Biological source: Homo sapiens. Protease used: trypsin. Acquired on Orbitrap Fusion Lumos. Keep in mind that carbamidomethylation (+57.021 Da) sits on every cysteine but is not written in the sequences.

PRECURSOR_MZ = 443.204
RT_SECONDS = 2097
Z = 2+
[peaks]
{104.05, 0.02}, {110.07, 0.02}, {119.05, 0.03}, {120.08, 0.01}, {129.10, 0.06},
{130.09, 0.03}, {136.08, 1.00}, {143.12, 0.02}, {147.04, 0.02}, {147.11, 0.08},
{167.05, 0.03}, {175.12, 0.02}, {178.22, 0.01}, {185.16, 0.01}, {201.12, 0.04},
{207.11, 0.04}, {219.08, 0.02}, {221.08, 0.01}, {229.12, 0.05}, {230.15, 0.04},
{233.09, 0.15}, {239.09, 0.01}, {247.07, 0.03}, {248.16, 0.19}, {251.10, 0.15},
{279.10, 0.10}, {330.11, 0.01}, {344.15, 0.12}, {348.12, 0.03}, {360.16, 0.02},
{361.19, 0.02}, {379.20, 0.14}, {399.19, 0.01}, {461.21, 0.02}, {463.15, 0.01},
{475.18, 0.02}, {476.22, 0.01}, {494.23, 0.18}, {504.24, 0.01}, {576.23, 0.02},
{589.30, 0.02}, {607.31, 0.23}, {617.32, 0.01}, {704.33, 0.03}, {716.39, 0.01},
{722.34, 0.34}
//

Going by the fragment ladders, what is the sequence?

In neutral form, the 2+ precursor at m/z 443.204 has a mass of 884.393 Da.

y series, read from the C-terminus, starting from water plus a proton (19.018):
y1 147.11: +128.09 = K
y2 248.16: +101.05 = T
y3 379.20: +131.04 = M
y4 494.23: +115.03 = D
y5 607.31: +113.08 = L/I
y6 722.34: +115.03 = D
From the final y ion to the full peptide (MH+): 163.06 = Y

The peptide YDIDMTK is the match, with a theoretical mass of 884.395 Da. The mass differences alone cannot distinguish L from I.

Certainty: secure
Interpreted peaks: 104.05: imm M; 129.10: y1-H2O; 130.09: y1-NH3; 136.08: imm Y; 147.11: y1; 201.12: internal-DI-CO; 219.08: internal-DM-CO; 229.12: internal-DI; 230.15: y2-H2O; 247.07: internal-DM; 248.16: y2; 251.10: a2; 279.10: b2; 330.11: internal-DMT-H2O; 344.15: internal-DID; 348.12: internal-DMT; 360.16: internal-IDM; 361.19: y3-H2O; 379.20: y3; 461.21: internal-IDMT; 475.18: internal-DIDM; 476.22: y4-H2O; 494.23: y4; 589.30: y5-H2O; 607.31: y5; 704.33: y6-H2O; 722.34: y6